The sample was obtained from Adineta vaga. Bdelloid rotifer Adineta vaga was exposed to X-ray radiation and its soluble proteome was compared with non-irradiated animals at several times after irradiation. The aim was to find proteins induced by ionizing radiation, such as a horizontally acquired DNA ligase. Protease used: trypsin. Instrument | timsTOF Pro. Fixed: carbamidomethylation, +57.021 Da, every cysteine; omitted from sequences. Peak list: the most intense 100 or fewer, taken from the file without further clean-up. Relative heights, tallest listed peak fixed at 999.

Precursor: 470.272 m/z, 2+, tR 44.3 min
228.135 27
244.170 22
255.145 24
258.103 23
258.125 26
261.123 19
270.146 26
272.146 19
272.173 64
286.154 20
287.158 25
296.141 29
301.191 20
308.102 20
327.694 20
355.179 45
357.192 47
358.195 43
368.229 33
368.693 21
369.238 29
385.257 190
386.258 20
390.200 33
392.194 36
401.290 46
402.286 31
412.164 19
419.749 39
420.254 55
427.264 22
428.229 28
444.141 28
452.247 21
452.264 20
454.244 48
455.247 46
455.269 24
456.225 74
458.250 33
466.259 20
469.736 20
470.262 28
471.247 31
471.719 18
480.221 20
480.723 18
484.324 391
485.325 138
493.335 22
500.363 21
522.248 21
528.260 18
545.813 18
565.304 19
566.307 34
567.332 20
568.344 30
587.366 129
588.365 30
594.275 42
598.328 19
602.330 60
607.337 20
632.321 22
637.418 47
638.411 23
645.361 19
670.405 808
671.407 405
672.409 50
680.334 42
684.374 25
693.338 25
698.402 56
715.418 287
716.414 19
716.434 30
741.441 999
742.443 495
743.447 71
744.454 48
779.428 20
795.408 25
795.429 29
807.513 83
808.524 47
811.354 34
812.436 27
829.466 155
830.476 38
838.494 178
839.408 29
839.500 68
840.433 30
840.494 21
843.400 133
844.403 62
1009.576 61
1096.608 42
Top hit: TPAWVIPR
ID confidence: confident
Backbone bonds with an ion: 6 of 7 | Order taken from the database: P7-R8
Matched peaks:
* 255.145 = y2-NH3
* 258.125 = internal AW
* 270.146 = b3
* 272.173 = y2
* 286.154 = internal WV
* 355.179 = internal PAW
* 357.192 = internal AWV
* 368.229 = y3-NH3
* 385.257 = y3
* 386.258 = y3+i
* 419.749 = y7(2+)
* 428.229 = a4
* 454.244 = internal PAWV
* 456.225 = b4
* 484.324 = y4
* 485.325 = y4+i
* 567.332 = internal PAWVI
* 670.405 = y5
* 671.407 = y5+i
* 672.409 = y5+2i
* 741.441 = y6
* 742.443 = y6+i
* 743.447 = y6+2i
* 744.454 = y6+3i
* 838.494 = y7
* 839.500 = y7+i